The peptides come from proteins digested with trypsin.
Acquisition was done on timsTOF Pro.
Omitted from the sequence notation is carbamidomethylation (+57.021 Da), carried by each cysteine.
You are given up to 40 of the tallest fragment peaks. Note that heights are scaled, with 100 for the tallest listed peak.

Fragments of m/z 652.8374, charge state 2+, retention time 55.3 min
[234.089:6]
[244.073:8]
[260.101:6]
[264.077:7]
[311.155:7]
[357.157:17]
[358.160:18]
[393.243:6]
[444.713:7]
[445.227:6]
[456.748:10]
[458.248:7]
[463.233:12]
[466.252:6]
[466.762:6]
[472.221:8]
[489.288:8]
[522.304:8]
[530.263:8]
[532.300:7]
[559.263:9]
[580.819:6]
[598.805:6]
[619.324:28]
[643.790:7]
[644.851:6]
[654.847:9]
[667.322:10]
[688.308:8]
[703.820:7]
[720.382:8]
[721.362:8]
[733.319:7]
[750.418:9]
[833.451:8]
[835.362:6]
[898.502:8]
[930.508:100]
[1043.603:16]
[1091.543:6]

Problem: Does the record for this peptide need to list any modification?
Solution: No, none.

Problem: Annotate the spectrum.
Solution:
463.233: y4+
619.324: y6+
720.382: y7+
833.451: y8+
930.508: y9+
1043.603: y10+
522.304: y10++
472.221: b4+
456.748: y9-H2O++
244.073: b2-H2O+
357.157: b3-H2O+
234.089: a2+

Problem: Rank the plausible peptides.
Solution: {"CTLPLTGVGCVK": "secure"}

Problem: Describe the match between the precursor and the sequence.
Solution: The calculated m/z is 652.8387, so the error is -2.0 ppm.

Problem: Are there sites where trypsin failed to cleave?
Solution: None.